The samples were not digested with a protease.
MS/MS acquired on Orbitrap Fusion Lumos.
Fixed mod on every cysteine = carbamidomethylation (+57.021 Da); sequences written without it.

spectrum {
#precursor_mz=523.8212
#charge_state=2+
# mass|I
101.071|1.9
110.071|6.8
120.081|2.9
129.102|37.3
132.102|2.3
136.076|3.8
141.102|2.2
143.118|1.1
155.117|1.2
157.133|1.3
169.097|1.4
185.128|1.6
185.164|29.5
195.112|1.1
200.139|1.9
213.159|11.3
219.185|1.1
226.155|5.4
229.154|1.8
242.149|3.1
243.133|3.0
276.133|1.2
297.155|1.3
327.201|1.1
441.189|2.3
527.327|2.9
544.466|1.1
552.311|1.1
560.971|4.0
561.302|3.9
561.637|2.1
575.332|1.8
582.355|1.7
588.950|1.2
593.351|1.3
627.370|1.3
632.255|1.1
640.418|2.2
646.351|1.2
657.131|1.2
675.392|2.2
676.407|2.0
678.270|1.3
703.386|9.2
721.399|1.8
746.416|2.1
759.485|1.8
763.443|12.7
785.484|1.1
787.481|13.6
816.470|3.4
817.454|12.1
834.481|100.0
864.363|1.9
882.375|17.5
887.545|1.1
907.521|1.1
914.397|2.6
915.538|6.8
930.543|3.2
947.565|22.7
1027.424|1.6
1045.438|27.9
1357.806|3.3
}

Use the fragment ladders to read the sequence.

Precursor: m/z 523.8212; charge: 2+; neutral mass: 1045.628 Da.

Beginning at water plus a proton (19.018), read the y ions from the C-terminus:
y1 132.102: +113.084 = L/I
y(n) 676.407: +544.305 = a gap, left open
y(n) 763.443: +87.036 = S
y(n) 834.481: +71.038 = A
y(n) 947.565: +113.084 = L/I
Last y ion to MH+: 99.07 = V

b ladder from the N-terminus, baseline proton = 1.007:
b2 213.159: +212.152 = a gap consistent with L/I + V
b(n) 527.327: +314.168 = a gap consistent with K + W
b(n) 640.418: +113.091 = L/I
b(n) 787.481: +147.063 = F
b(n) 915.538: +128.057 = Q
From the last b ion to the whole peptide (MH+, less water): 113.09 = L/I

Between the cleavages of b 527.327 and y 676.407, by the precursor mass: 156.09 = R

The spectrum matches VLASRLFQL, whose calculated mass is 1045.628 Da. The masses do not tell L from I, so that choice is not read from the ladders.

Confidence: 0.99
Labelled peaks: 101.071: imm. Q | 120.081: imm. F | 132.102: y1 | 157.133: LA-CO internal | 185.128: LA internal | 185.164: a2 | 213.159: b2 | 242.149: y2-H2O | 243.133: y2-NH3 | 276.133: FQ internal | 527.327: b5 | 640.418: b6 | 676.407: y5 | 746.416: y6-NH3 | 759.485: a7 | 763.443: y6 | 787.481: b7 | 816.470: y7-H2O | 817.454: y7-NH3 | 834.481: y7 | 887.545: a8 | 915.538: b8 | 930.543: y8-NH3 | 947.565: y8